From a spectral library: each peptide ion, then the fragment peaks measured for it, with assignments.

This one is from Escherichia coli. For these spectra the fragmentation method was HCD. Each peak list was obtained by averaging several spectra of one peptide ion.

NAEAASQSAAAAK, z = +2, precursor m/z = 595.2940
102.0552 237 Imm-E
129.1023 437 y(1)-H2O
141.0659 179
147.1129 182 y(1)
158.0925 719 a(2)
169.0609 161 b(2)-NH3
186.0875 999 b(2)
218.1501 169 y(2)
298.1029 181 b(3)-NH3
303.4379 604
315.1299 566 b(3)
386.1669 194 b(4)
518.2929 275 y(6)
733.3835 683 y(8)
804.4213 678 y(9)
875.4574 912 y(10)
1004.4986 553 y(11)
Chance of being right: 0.99

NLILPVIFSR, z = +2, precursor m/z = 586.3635
84.0452 43
84.0815 29
86.0972 999 Imm-L/I
87.0560 27 a(1)
88.0401 51
92.3866 21
101.0715 24
102.0556 59
104.0534 18
104.9514 17
110.0718 28
112.0874 11 Imm-R-NH3
115.0870 14
116.0711 42
120.0811 64 Imm-F
127.0869 13
129.1026 49
130.0865 16
132.1022 122
136.0759 67
138.0916 11
141.1025 33
143.1182 20
147.1130 24
155.0817 26
155.1181 74
158.0927 11 y(1)-NH3
169.0976 15
169.1337 50 int. PV-CO
171.1131 19
171.1495 20
173.1290 48
175.1193 75 y(1)
183.1131 127
183.1496 39 int. LP-CO
185.1652 19 int. VI-CO
186.1241 53
187.0717 13
187.1081 32
197.1288 81 int. PV
199.1808 58
200.1396 871 a(2)
201.1236 40
211.1083 27 b(2)-NH3
211.1442 36 int. LP
213.0874 16
213.1601 18 int. VI
215.1394 23
217.0822 20
217.1345 27
219.1339 140
226.1193 18
227.1029 21
228.1345 774 b(2)
229.1174 23
229.1570 49
230.1162 23
243.1340 16
244.1303 29
245.1275 29 y(2)-NH3
262.1512 20 y(2)
282.1815 50
284.1245 95
296.1971 25
312.1554 15
313.2237 56 a(3)
323.2081 43 b(3)-H2O
324.1915 48 b(3)-NH3
325.1903 16 b(3)-NH3 M+1
327.2037 29
330.1666 18
337.2242 18
341.2188 524 b(3)
359.7162 103 y(6)^2
369.2141 32
392.1936 24 y(3)-NH3
397.2088 84
409.2200 36 y(3)
416.2576 13 y(7)^2
454.3024 14 b(4)
457.2814 19 int. PVIF
496.2776 39
505.2772 16 y(4)-NH3
522.3042 63 y(4)
621.3733 36 y(5)
625.3234 29
700.4144 18 y(6)-H2O
701.4004 42 y(6)-NH3
718.4250 934 y(6)
724.4051 42
813.4979 19 y(7)-H2O
814.4874 26 y(7)-NH3
831.5090 584 y(7)
944.5930 442 y(8)
1067.6619 40
Chance of being right: 0.99

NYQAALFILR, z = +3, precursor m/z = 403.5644
84.0456 88 Imm-Q-NH3
84.0820 86
86.0976 999 Imm-L/I
87.0565 37 a(1)
88.0405 48
101.0722 72 Imm-Q
102.0562 70
104.0540 84
110.0724 73
115.0877 40
116.0717 303
118.0874 55
120.0669 128
120.0818 483 Imm-F
129.1033 107
130.0872 37
136.0767 123 Imm-Y
141.0670 49
143.1189 84
147.1140 58
158.0935 35 y(1)-NH3
159.0928 42
169.1347 38
173.1302 75
175.1204 263 y(1)
183.1506 66
185.1663 36
197.1299 37
201.1248 104
205.1197 54
211.1456 57
229.1565 49
233.1666 74
249.1615 51
250.1210 43 a(2)
251.1233 69
271.1778 45 y(2)-NH3
280.1673 59
288.2050 261 y(2)
298.1784 44
323.1737 44
401.2897 233 y(3)
406.1750 70 b(3)
477.2127 82 b(4)
531.2245 40 b(5)-NH3
548.2620 42
548.3588 254 y(4)
577.3515 45
637.3139 54
661.4430 58 y(5)
Chance of being right: 0.99